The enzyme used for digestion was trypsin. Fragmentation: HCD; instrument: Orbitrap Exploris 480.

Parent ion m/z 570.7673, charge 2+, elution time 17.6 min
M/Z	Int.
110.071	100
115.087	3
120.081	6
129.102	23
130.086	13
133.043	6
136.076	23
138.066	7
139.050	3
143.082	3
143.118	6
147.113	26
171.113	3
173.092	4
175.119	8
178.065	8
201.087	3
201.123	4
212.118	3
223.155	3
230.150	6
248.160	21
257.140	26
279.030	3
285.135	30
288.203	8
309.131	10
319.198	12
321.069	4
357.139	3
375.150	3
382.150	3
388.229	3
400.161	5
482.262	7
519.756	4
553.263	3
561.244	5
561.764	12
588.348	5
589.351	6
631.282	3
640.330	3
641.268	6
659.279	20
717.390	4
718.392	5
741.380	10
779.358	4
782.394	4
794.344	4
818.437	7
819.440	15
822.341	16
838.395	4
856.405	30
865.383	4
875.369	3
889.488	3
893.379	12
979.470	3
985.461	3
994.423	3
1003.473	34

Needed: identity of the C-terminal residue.
Lysine, K.

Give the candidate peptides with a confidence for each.
HFDTSAYATK 0.99

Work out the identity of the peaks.
110.071 imm H, 120.081 imm F, 129.102 y1-18, 130.086 y1-17, 136.076 imm Y, 147.113 y1, 173.092 internal AT, 230.150 y2-18, 248.160 y2, 257.140 a2, 285.135 b2, 319.198 y3, 375.150 internal DTSA, 382.150 b3-18, 400.161 b3, 482.262 y4, 561.764 precursor-18^2, 631.282 a6, 640.330 y6, 641.268 b6-18, 659.279 b6, 741.380 y7, 794.344 a7, 822.341 b7, 838.395 y8-18, 856.405 y8, 865.383 a8, 875.369 b8-18, 893.379 b8, 985.461 y9-18, 994.423 b9, 1003.473 y9

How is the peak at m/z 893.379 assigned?
Peak m/z 893.379 -> b8: the first 8 residues (HFDTSAYA), charge 1+.

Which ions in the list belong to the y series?
y1, y2, y3, y4, y6, y7, y8 and y9.

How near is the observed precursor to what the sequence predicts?
Calculated m/z 570.7696 implies an error of -4.1 ppm.